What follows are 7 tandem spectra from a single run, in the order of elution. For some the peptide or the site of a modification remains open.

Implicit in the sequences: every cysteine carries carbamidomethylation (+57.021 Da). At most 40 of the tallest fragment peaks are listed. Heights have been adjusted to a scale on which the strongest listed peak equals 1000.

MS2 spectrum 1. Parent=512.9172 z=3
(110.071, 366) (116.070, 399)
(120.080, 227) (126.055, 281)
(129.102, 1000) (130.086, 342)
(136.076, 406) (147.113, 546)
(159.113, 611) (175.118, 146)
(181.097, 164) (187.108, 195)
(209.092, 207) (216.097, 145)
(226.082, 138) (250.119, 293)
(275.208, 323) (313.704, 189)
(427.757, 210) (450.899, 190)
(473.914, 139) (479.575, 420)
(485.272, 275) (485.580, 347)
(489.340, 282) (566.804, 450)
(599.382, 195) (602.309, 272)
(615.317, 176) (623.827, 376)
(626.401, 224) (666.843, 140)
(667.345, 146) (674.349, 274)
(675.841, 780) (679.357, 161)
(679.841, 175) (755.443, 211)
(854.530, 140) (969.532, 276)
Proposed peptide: [+42.0106]-M[+15.9949]TNYDVEHTIKK
ID confidence: very high
Fragment assignments: 129.102 (y(1)-18); 147.113 (y(1)); 566.804 (y(9)(2+)); 136.076 (immonium Y); 623.827 (y(10)(2+)); 110.071 (immonium H); 130.086 (y(1)-17); 275.208 (y(2)); 489.340 (y(4)); 969.532 (y(8)); 485.272 (y(8)(2+)); 674.349 (y(11)(2+)); 626.401 (y(5)); 755.443 (y(6)); 427.757 (y(7)(2+)); 313.704 (y(5)(2+)); 615.317 (y(10)-17(2+)); 216.097 (int(TN))

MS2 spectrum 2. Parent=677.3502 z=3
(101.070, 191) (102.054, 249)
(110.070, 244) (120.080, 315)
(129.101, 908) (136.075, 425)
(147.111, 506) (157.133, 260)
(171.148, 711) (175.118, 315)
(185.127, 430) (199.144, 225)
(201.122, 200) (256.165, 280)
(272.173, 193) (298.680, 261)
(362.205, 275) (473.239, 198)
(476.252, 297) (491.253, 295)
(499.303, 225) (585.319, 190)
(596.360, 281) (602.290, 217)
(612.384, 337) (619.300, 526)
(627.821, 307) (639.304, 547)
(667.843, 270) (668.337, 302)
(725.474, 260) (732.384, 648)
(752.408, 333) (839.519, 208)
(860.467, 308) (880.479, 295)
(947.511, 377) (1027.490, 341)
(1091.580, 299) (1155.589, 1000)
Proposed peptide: IAIKDALN[+0.9840]ENSQLQESQK
ID confidence: very low
Competing matches: IAIKDALNENSQLQESQK isolated at M+1, very low; IAIKDALNEN[+0.9840]SQLQESQK, very low; IAIKDALNENSQ[+0.9840]LQESQK, very low
Fragment assignments (first sequence): 129.101 (y(1)-18); 732.384 (y(6)); 619.300 (y(5)); 147.111 (y(1)); 185.127 (b(2)); 476.252 (b(9)-18(2+)); 491.253 (y(4)); 362.205 (y(3)); 157.133 (a(2)); 102.054 (immonium E); 473.239 (y(4)-18); 101.070 (immonium Q)

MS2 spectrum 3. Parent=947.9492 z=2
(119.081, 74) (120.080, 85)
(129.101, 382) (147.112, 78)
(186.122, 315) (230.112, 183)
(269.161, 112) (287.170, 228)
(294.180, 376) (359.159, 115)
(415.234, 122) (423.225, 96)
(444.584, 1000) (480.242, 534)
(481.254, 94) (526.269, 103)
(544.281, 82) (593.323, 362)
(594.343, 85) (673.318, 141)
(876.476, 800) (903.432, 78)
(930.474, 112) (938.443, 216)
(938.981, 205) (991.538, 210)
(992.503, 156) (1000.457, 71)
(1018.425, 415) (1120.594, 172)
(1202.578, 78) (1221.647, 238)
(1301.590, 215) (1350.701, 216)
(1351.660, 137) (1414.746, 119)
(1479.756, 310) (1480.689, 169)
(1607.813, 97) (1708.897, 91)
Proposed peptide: GKTQEETEDPSVIGEFK isolated at M+1
ID confidence: high
Fragment assignments: 876.476 (y(8)); 480.242 (y(4)); 1018.425 (b(9)); 129.101 (y(1)-18); 294.180 (y(2)); 593.323 (y(5)); 186.122 (b(2)); 287.170 (b(3)); 938.443 (precursor-18(2+)); 1301.590 (b(12)); 230.112 (int(TQ)); 673.318 (b(6)); 415.234 (b(4)); 269.161 (b(3)-18); 526.269 (b(5)-18); 423.225 (y(3)); 120.080 (immonium F); 544.281 (b(5)); 147.112 (y(1))

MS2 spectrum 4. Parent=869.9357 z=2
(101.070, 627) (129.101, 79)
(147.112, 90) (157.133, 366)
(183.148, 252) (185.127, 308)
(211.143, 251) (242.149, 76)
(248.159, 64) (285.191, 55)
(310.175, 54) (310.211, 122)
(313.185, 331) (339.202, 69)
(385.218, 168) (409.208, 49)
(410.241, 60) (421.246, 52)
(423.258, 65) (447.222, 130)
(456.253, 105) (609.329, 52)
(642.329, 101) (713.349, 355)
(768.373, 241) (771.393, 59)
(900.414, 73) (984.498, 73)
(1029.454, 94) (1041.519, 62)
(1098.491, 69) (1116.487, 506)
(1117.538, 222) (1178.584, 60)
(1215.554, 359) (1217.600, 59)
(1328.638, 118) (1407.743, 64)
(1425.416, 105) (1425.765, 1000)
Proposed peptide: ALQPIVSEEEWAHTK isolated at M+1
ID confidence: high
Fragment assignments: 101.070 (immonium Q); 1116.487 (y(9)); 157.133 (a(2)); 1215.554 (y(10)); 713.349 (y(12)(2+)); 313.185 (b(3)); 185.127 (b(2)); 183.148 (int(PI-28)); 211.143 (int(PI)); 768.373 (y(13)-18(2+)); 385.218 (y(3)); 310.211 (int(PIV)); 1328.638 (y(11)); 456.253 (y(4)); 642.329 (y(5)); 1029.454 (y(8)); 147.112 (y(1)); 129.101 (y(1)-18); 242.149 (int(LQ)); 900.414 (y(7)); 339.202 (int(LQP)); 248.159 (y(2)); 410.241 (b(4)); 285.191 (a(3))

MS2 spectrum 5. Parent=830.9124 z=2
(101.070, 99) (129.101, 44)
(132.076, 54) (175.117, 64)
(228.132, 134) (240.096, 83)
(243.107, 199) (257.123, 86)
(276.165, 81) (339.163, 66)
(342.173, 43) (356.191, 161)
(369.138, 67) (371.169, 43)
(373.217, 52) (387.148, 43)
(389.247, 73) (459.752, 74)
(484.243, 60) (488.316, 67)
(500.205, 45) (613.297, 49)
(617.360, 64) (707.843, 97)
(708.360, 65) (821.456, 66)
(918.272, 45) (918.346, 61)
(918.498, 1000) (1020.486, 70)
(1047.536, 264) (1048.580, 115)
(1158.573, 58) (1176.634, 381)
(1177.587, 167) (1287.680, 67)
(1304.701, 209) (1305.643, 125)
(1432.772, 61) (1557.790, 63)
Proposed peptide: INQQEEPGFEVITR isolated at M+1
ID confidence: low
Competing matches: INQQ[+0.9840]EEPGFEVITR, very low
Fragment assignments (first sequence): 918.498 (y(8)); 1047.536 (y(9)); 243.107 (int(NQ)); 356.191 (b(3)); 228.132 (b(2)); 101.070 (immonium Q); 707.843 (y(12)-18(2+)); 257.123 (int(QQ)); 276.165 (y(2)); 459.752 (y(8)(2+)); 389.247 (y(3)); 488.316 (y(4)); 369.138 (int(QEE-18)); 339.163 (b(3)-17); 617.360 (y(5)); 175.117 (y(1)); 484.243 (b(4)); 1158.573 (y(10)-18); 613.297 (b(5)); 500.205 (int(NQQE)); 387.148 (int(QEE))

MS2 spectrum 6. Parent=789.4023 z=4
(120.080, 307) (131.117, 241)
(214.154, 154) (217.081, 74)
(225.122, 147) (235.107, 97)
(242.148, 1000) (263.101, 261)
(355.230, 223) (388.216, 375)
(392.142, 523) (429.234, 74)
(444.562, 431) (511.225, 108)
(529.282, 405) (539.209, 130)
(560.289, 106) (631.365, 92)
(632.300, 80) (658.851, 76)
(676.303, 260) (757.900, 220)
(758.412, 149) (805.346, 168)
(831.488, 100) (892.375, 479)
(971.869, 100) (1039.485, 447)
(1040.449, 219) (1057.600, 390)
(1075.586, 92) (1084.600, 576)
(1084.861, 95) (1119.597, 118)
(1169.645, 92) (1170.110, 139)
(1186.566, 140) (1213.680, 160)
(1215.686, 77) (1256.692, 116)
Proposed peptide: IQIASESSGIPERPCVLTGTPESIEQAKR isolated at M+1
ID confidence: low
Fragment assignments: 242.148 (b(2)); 529.282 (y(9)(2+)); 355.230 (b(3)); 214.154 (a(2)); 225.122 (b(2)-17); 658.851 (y(12)(2+))

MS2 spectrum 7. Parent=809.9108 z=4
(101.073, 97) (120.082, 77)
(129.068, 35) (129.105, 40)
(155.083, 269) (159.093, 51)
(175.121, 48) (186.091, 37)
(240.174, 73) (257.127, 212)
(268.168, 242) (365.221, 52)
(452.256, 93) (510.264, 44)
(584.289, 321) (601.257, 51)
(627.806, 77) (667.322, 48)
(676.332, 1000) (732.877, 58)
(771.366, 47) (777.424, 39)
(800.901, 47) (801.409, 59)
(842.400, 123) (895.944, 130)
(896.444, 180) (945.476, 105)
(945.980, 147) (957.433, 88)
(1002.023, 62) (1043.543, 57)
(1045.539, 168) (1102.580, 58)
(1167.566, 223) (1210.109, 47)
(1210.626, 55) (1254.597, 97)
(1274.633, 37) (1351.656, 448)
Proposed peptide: [+42.0106]-KEKGYPKLLQDEFPGIPSPLDAAVECHR
ID confidence: high
Fragment assignments: 676.332 (y(12)(2+)); 1351.656 (y(12)); 584.289 (y(10)(2+)); 155.083 (int(PG)); 268.168 (int(PGI)); 1167.566 (y(10)); 842.400 (y(7)); 101.073 (immonium Q); 1254.597 (y(11)); 452.256 (int(PGIPS)); 957.433 (y(8)); 627.806 (y(11)(2+)); 120.082 (immonium F); 801.409 (y(15)-18(2+) iso1); 732.877 (y(13)(2+)); 365.221 (int(PGIP)); 601.257 (y(4)); 667.322 (y(12)-18(2+)); 175.121 (y(1)); 771.366 (y(6)); 800.901 (y(15)-18(2+)); 510.264 (int(PSPLD))

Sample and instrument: Sample: Homo sapiens. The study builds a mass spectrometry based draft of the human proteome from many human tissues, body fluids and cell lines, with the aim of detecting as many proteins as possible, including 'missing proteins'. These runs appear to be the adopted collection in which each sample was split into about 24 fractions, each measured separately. The proteins had been digested by trypsin. Fragmentation method: HCD.